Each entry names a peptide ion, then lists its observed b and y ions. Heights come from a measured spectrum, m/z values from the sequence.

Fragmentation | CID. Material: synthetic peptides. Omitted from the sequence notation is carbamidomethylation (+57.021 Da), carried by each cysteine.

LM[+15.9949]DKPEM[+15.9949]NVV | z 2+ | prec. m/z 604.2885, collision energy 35
261.127 ... 3.0 (b2)
376.154 ... 3.0 (b3)
439.193 ... 1.0 (b7²⁺)
478.233 ... 1.0 (y4)
496.215 ... 14.0 (b8²⁺)
504.249 ... 10.0 (b4)
545.749 ... 100.0 (b9²⁺)
704.328 ... 3.0 (y6)
730.344 ... 2.0 (b6)
832.423 ... 1.0 (y7)
877.379 ... 3.0 (b7)
947.450 ... 6.0 (y8)
991.422 ... 3.0 (b8)

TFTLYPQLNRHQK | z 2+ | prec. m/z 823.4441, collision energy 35
249.123 ... 2.0 (b2)
275.171 ... 1.0 (y2)
350.171 ... 7.0 (b3)
412.230 ... 3.0 (y3)
462.262 ... 2.0 (y7²⁺)
463.255 ... 5.0 (b4)
510.789 ... 9.0 (y8²⁺)
568.331 ... 5.0 (y4)
592.320 ... 10.0 (y9²⁺)
626.318 ... 6.0 (b5)
648.862 ... 9.0 (y10²⁺)
682.374 ... 7.0 (y5)
686.362 ... 2.0 (b11²⁺)
699.386 ... 12.0 (y11²⁺)
723.371 ... 2.0 (b6)
750.391 ... 32.0 (b12²⁺)
772.920 ... 4.0 (y12²⁺)
795.458 ... 11.0 (y6)
923.517 ... 6.0 (y7)
1020.570 ... 100.0 (y8)
1183.633 ... 15.0 (y9)
1234.658 ... 6.0 (b10)
1296.717 ... 2.0 (y10)
1371.717 ... 8.0 (b11)
1397.765 ... 2.0 (y11)

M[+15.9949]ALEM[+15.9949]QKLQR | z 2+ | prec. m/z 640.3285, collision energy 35
303.178 ... 1.0 (y2)
332.164 ... 2.0 (b3)
416.262 ... 3.0 (y3)
531.292 ... 4.0 (y8²⁺)
544.357 ... 2.0 (y4)
566.811 ... 3.0 (y9²⁺)
608.242 ... 100.0 (b5)
672.415 ... 2.0 (y5)
819.451 ... 2.0 (y6)
948.493 ... 3.0 (y7)

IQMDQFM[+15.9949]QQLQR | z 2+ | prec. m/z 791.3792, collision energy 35
242.150 ... 17.0 (b2)
303.178 ... 32.0 (y2)
373.190 ... 10.0 (b3)
416.262 ... 49.0 (y3)
488.217 ... 19.0 (b4)
544.320 ... 52.0 (y4)
547.774 ... 8.0 (y8²⁺)
605.288 ... 4.0 (y9²⁺)
616.276 ... 13.0 (b5)
670.808 ... 100.0 (y10²⁺)
672.379 ... 58.0 (y5)
734.837 ... 30.0 (y11²⁺)
763.344 ... 26.0 (b6)
819.414 ... 63.0 (y6)
910.380 ... 23.0 (b7)
966.483 ... 71.0 (y7)
1038.438 ... 24.0 (b8)
1094.541 ... 53.0 (y8)
1166.497 ... 35.0 (b9)
1209.568 ... 66.0 (y9)
1279.581 ... 35.0 (b10)
1340.609 ... 97.0 (y10)
1407.640 ... 35.0 (b11)

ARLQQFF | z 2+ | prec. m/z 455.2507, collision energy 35
166.086 ... 46.0 (y1)
228.146 ... 6.0 (b2)
299.177 ... 3.0 (b5²⁺)
313.155 ... 44.0 (y2)
341.230 ... 4.0 (b3)
372.711 ... 77.0 (b6²⁺)
441.213 ... 19.0 (y3)
469.288 ... 25.0 (b4)
569.272 ... 2.0 (y4)
597.347 ... 55.0 (b5)
682.356 ... 8.0 (y5)
744.415 ... 100.0 (b6)

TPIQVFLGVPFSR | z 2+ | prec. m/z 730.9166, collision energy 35
262.151 ... 2.0 (y2)
312.192 ... 4.0 (b3)
331.685 ... 1.0 (y6²⁺)
409.219 ... 2.0 (y3)
440.250 ... 12.0 (b4)
506.272 ... 100.0 (y4)
511.295 ... 4.0 (y9²⁺)
539.319 ... 18.0 (b5)
575.324 ... 7.0 (y10²⁺)
605.341 ... 13.0 (y5)
631.866 ... 7.0 (y11²⁺)
662.362 ... 53.0 (y6)
680.393 ... 6.0 (y12²⁺)
686.387 ... 19.0 (b6)
775.446 ... 27.0 (y7)
799.471 ... 18.0 (b7)
856.493 ... 8.0 (b8)
922.515 ... 51.0 (y8)
955.561 ... 58.0 (b9)
1021.583 ... 32.0 (y9)
1149.641 ... 18.0 (y10)
1199.682 ... 3.0 (b11)
1262.726 ... 4.0 (y11)
1286.714 ... 2.0 (b12)

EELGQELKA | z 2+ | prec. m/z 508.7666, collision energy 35
218.150 ... 22.0 (y2)
230.642 ... 1.0 (y4²⁺)
259.092 ... 4.0 (b2)
331.234 ... 11.0 (y3)
372.177 ... 5.0 (b3)
379.724 ... 20.0 (y7²⁺)
429.198 ... 5.0 (b4)
444.245 ... 7.0 (y8²⁺)
460.277 ... 23.0 (y4)
464.243 ... 100.0 (b8²⁺)
557.257 ... 7.0 (b5)
588.335 ... 5.0 (y5)
645.357 ... 23.0 (y6)
686.299 ... 4.0 (b6)
758.441 ... 11.0 (y7)
799.383 ... 20.0 (b7)
887.483 ... 1.0 (y8)
927.478 ... 3.0 (b8)

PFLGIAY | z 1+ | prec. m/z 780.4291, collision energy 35
245.128 ... 8.0 (b2)
253.118 ... 3.0 (y2)
358.213 ... 13.0 (b3)
415.234 ... 32.0 (b4)
528.318 ... 66.0 (b5)
536.308 ... 12.0 (y5)
599.355 ... 100.0 (b6)
683.376 ... 2.0 (y6)

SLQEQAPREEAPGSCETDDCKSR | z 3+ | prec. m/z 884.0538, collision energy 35
262.151 ... 2.0 (y2)
275.642 ... 3.0 (y4²⁺)
329.182 ... 2.0 (b3)
333.155 ... 3.0 (y5²⁺)
390.246 ... 2.0 (y3)
441.193 ... 3.0 (y7²⁺)
458.225 ... 6.0 (b4)
505.714 ... 2.0 (y8²⁺)
550.277 ... 36.0 (y4)
584.783 ... 4.0 (b10²⁺)
586.283 ... 6.0 (b5)
620.302 ... 4.0 (b11²⁺)
629.245 ... 7.0 (y10²⁺)
657.320 ... 13.0 (b6)
665.304 ... 35.0 (y5)
668.828 ... 2.0 (b12²⁺)
697.339 ... 14.0 (b13²⁺)
706.282 ... 100.0 (y12²⁺)
741.801 ... 23.0 (y13²⁺)
780.331 ... 12.0 (y6)
806.322 ... 10.0 (y14²⁺)
820.870 ... 13.0 (b15²⁺)
870.844 ... 2.0 (y15²⁺)
910.474 ... 3.0 (b8)
948.894 ... 2.0 (y16²⁺)
993.429 ... 5.0 (b18²⁺)
997.421 ... 74.0 (y17²⁺)
1010.421 ... 10.0 (y8)
1032.939 ... 47.0 (y18²⁺)
1039.517 ... 8.0 (b9)
1050.942 ... 6.0 (b19²⁺)
1096.968 ... 24.0 (y19²⁺)
1161.490 ... 44.0 (y20²⁺)
1168.559 ... 21.0 (b10)
1170.451 ... 11.0 (y9)
1225.519 ... 15.0 (y21²⁺)
1238.521 ... 4.0 (b22²⁺)
1239.596 ... 76.0 (b11)
1257.483 ... 3.0 (y10)
1314.505 ... 6.0 (y11)
1393.671 ... 3.0 (b13)
1411.558 ... 17.0 (y12)
1480.703 ... 3.0 (b14)
1482.595 ... 1.0 (y13)

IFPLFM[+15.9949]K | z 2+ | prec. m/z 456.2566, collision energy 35
261.160 ... 41.0 (b2)
326.180 ... 26.0 (y5²⁺)
399.715 ... 2.0 (y6²⁺)
554.301 ... 2.0 (y4)
651.353 ... 100.0 (y5)

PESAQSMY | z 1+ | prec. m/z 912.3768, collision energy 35
314.135 ... 24.2 (b3)
385.172 ... 16.5 (b4)
400.154 ... 5.5 (y3)
513.230 ... 100.0 (b5)
528.212 ... 18.7 (y4)
599.249 ... 4.4 (y5)
600.262 ... 49.4 (b6)
686.281 ... 6.6 (y6)
731.303 ... 100.0 (b7)

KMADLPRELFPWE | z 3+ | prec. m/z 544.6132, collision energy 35
334.140 ... 3.7 (y2)
431.193 ... 47.6 (y3)
527.789 ... 17.1 (b9²⁺)
578.261 ... 8.5 (y4)
601.324 ... 100.0 (b10²⁺)
649.850 ... 28.1 (b11²⁺)
651.330 ... 3.7 (y10²⁺)
742.890 ... 86.6 (b12²⁺)

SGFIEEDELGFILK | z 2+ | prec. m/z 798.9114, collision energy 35
260.197 ... 10.0 (y2)
292.129 ... 21.0 (b3)
373.281 ... 23.0 (y3)
405.213 ... 14.0 (b4)
520.349 ... 39.0 (y4)
532.287 ... 2.0 (y9²⁺)
534.256 ... 15.0 (b5)
577.371 ... 64.0 (y5)
596.808 ... 1.0 (y10²⁺)
653.350 ... 18.0 (y11²⁺)
663.298 ... 12.0 (b6)
690.455 ... 25.0 (y6)
726.885 ... 18.0 (y12²⁺)
755.395 ... 4.0 (y13²⁺)
778.325 ... 13.0 (b7)
819.497 ... 18.0 (y7)
907.368 ... 14.0 (b8)
934.524 ... 45.0 (y8)
1020.452 ... 30.0 (b9)
1063.567 ... 70.0 (y9)
1077.474 ... 23.0 (b10)
1192.610 ... 100.0 (y10)
1224.542 ... 24.0 (b11)
1305.694 ... 24.0 (y11)
1337.626 ... 21.0 (b12)
1450.710 ... 17.0 (b13)
1452.762 ... 3.0 (y12)